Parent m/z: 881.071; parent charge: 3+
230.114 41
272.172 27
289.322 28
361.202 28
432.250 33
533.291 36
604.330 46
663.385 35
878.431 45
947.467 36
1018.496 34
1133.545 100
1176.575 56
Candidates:
  TQSAVESAGIFSSNEDADDLATADVK (0.90)
Molecular formula: C109H173N29O47; Intensity explained: 65%; From protein: Uncharacterized protein (CHLRE_09g395621v5, A8J0D6); Position in protein: 58-83; Protein's organism: Chlamydomonas reinhardtii
Ions assigned:
| m/z | ion |
|---|---|
| 361.20 | y3 |
| 432.25 | y4 |
| 533.29 | y5 |
| 604.33 | y6 |
| 947.47 | y9 |
| 1018.50 | y10 |
| 1133.55 | y11 |
| 230.11 | b2 |

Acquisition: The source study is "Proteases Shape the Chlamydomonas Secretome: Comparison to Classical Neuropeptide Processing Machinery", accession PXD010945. The analysed material came from Chlamydomonas reinhardtii. Sample details: material: soluble secretome of mating gametes; extract: SDS-PAGE gel slice, tryptic digest. The digesting enzyme was trypsin. The measurements were made on Orbitrap Fusion.